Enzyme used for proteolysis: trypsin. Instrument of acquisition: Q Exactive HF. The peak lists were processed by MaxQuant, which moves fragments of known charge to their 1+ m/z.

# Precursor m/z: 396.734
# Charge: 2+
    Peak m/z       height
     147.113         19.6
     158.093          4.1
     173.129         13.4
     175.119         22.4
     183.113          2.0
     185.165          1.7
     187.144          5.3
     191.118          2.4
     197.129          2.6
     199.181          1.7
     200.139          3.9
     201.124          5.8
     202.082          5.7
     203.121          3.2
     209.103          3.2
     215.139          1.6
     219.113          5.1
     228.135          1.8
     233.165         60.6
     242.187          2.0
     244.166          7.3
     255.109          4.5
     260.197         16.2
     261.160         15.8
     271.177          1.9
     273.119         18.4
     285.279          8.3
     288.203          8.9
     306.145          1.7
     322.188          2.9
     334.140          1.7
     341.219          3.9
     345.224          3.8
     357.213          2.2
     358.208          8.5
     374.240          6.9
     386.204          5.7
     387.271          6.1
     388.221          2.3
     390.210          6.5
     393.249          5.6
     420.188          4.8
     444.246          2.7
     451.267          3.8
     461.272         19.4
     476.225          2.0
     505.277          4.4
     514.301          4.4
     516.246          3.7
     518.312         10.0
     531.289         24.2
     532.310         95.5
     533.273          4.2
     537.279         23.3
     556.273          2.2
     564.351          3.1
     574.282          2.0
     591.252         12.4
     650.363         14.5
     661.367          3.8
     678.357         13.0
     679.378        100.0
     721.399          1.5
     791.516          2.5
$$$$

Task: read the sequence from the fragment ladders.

Precursor m/z 396.734 at 2+ works out to 791.453 Da neutral mass.

The y series goes from the C-terminus, and its starting value is water plus a proton (19.018):
y1 147.113: +128.095 = K
y2 260.197: +113.084 = L/I
y3 374.240: +114.043 = N
y4 461.272: +87.032 = S
y5 532.310: +71.038 = A
y6 679.378: +147.068 = F
Beyond the last y ion, up to the whole peptide (MH+): 113.08 = L/I

b-ion ladder, read starting at the N-terminus, from a single proton (1.007):
b2 261.160: +260.153 = possibly F + L/I (order not shown)
b 533.273: +272.113 = a gap of unknown composition
From the end of the b ladder to the whole peptide (MH+, less water): 241.18 = possibly K + L/I (order not shown)

So the match is IFASNLK, and its mass works out to 791.454 Da. Note that the steps do not separate L from I.

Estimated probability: 0.99
Assigned peaks:
147.11 y1
191.12 int. FA-CO
200.14 int. NL-CO
202.08 int. SN
219.11 int. FA
228.14 int. NL
233.17 a2
242.19 y2-H2O
255.11 int. ASN-H2O
260.20 y2
261.16 b2
273.12 int. ASN
306.15 int. FAS
357.21 y3-NH3
374.24 y3
386.20 int. ASNL
388.22 prec-NH3^2+
420.19 int. FASN
444.25 y4-NH3
461.27 y4
505.28 a5
514.30 y5-H2O
516.25 b5-NH3
532.31 y5
533.27 b5
661.37 y6-H2O
679.38 y6